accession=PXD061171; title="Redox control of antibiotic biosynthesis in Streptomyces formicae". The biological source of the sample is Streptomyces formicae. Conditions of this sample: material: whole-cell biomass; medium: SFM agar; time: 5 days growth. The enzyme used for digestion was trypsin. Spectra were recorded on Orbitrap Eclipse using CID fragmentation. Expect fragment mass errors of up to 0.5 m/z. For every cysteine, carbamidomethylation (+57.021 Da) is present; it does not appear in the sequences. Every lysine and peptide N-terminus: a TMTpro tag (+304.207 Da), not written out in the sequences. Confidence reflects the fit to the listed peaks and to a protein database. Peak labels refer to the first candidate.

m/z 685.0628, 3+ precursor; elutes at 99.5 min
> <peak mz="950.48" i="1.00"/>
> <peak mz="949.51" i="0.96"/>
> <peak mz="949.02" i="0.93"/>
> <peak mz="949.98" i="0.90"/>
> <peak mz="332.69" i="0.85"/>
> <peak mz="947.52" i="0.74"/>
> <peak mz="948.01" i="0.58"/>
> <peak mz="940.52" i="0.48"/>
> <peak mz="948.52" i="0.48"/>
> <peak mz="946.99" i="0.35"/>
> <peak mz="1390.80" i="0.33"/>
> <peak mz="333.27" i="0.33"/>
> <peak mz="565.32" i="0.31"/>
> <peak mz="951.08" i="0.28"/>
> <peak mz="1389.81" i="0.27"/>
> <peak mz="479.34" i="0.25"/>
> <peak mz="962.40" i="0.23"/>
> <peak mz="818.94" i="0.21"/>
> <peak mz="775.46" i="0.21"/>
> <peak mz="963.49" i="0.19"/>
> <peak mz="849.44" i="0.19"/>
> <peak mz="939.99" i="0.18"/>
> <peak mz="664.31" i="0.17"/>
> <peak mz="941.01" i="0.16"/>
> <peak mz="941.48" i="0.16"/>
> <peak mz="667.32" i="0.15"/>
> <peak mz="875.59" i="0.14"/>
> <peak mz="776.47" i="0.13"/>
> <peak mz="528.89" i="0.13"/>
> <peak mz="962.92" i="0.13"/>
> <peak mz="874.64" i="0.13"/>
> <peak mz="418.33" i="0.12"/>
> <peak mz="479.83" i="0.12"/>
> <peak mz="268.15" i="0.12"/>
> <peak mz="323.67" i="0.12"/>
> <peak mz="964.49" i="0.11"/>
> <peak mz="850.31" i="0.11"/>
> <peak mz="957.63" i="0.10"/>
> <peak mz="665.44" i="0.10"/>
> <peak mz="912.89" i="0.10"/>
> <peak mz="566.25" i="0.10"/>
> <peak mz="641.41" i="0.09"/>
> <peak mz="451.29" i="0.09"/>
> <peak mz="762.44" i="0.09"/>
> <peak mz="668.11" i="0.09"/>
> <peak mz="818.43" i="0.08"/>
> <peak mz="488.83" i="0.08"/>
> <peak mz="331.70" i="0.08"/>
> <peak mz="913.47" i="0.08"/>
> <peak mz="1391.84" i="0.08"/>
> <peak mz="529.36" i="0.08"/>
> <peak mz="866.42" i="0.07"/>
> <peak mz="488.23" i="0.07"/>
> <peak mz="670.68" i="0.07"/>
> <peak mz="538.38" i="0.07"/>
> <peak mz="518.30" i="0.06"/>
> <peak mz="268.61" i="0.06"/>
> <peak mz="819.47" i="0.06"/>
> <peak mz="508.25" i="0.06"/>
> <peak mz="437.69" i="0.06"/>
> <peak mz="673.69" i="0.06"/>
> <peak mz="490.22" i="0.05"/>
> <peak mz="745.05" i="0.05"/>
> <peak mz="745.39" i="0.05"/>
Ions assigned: {"y4++": 268.15, "y5+": 664.31, "y5++": 332.69, "y7+": 866.42, "y8++": 490.22, "y13++": 745.05, "y14++": 818.94, "b1+": 418.33, "b2+": 565.32, "b4+": 775.46, "b5+": 874.64, "b6++": 488.23, "b10+": 1389.81, "b14++": 940.52, "y4-NH3+": 518.30, "y8-NH3+": 962.40, "b6-H2O+": 957.63, "b7-H2O++": 528.89, "b2+ iso1": 566.25, "b4+ iso1": 776.47}
Candidate: IFPIVTVISDEGFRR (99%)
Modifications: only the fixed ones
Elemental formula: C89[13C]7H154N22[15N]2O25
Calculated monoisotopic mass: 2052.1693 Da
Matched intensity: 27%
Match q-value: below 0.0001
Source protein: Proteasome subunit beta (prcB, A0A291Q4S4)
Residues: 215-229